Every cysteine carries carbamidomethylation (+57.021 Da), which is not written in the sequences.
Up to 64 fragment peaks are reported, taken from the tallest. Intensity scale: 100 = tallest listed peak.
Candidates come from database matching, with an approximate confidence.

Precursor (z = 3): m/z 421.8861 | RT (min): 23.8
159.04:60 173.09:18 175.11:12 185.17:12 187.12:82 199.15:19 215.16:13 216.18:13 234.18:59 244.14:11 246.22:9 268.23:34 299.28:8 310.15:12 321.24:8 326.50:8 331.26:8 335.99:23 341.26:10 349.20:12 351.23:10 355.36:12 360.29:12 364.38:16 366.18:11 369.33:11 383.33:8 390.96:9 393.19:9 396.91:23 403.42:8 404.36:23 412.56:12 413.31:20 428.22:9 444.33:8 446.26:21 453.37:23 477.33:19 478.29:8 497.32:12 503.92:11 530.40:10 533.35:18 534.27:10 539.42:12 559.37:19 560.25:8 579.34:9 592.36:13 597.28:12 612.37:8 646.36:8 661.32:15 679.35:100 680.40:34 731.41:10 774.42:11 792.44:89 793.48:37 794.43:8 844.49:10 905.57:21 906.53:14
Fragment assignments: y2 +SK at 234.18, y3 +D at 349.20, y3^2 at 175.11, y4 +K at 477.33, y5 +D at 592.36, y6 +S at 679.35, y7 +I at 792.44, y7^2 at 396.91, y8 +I at 905.57, y8^2 at 453.37, y9^2 +T at 503.92, y10^2 +A at 539.42, b2 +GE at 187.12, b11^2 at 559.37, a2 at 159.04, y4 M+1 at 478.29, y6 M+1 at 680.40, y7 M+1 at 793.48, y8 M+1 at 906.53
Call: GEATIISDKDSK (confidence 99%)
Calculated monoisotopic mass: 1262.6354 Da
Error: +0.8 ppm
Explained intensity: 54%
Measured neutral mass: 1262.636 Da

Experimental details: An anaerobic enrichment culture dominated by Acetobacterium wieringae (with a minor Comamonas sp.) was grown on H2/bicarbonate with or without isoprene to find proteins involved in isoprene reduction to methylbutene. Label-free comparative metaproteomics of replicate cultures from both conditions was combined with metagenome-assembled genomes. Sample details: organism: enrichment culture (Acetobacterium wieringae and Comamonas sp.); material: cells; medium: H2/bicarbonate minimal medium; treatment: isoprene; time: 10 days. The proteins had been digested by trypsin. How were the spectra acquired? On Orbitrap Fusion Lumos, using HCD. Expect fragment mass errors of up to 0.5 m/z.